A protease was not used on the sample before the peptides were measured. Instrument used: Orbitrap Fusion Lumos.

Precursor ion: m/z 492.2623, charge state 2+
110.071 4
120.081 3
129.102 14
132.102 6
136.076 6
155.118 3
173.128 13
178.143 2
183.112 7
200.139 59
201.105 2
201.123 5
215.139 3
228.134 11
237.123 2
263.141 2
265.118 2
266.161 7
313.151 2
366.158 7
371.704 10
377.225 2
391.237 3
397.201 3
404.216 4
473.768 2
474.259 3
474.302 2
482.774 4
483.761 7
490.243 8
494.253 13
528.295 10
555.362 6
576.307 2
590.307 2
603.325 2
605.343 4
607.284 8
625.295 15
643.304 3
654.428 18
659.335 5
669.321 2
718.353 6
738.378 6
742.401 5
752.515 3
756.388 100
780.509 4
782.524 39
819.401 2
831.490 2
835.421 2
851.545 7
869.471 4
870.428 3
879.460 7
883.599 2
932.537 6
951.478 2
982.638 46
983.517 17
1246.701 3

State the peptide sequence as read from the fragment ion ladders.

Taking the precursor at m/z 492.2623 with its charge of 2+, we get a neutral mass of 982.510 Da.

The y ions, taken from the C-terminus, build up from water plus a proton (19.018):
y1 132.102: +113.084 = L/I
y2 263.141: +131.039 = M
y3 391.237: +128.096 = K
y4 528.295: +137.058 = H
y5 659.335: +131.040 = M
y6 756.388: +97.053 = P
y7 869.471: +113.083 = L/I
Subtracting the last y ion from MH+: 114.05 = N

Peptide matched to the spectrum: NLPMHKMI, computed mass 982.509 Da. These steps cannot tell L from I.

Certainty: confident, 99%
Identified fragments: y6 (756.39), a2 (200.14), prec (983.52), int(PMHKM) (625.30), int(PMHK) (494.25), b2 (228.13), y4 (528.30), int(PMH) (366.16), y1 (132.10), y5 (659.34), y7 (869.47), imm H (110.07), y3 (391.24), int(MHK) (397.20), y2 (263.14)
Probable second peptide in the scan: SLKVRPVAL/2 at m/z 491.82, with b2 (201.12), y5 (555.36), y6 (654.43), b7 (780.51), y7 (782.52), b8 (851.55)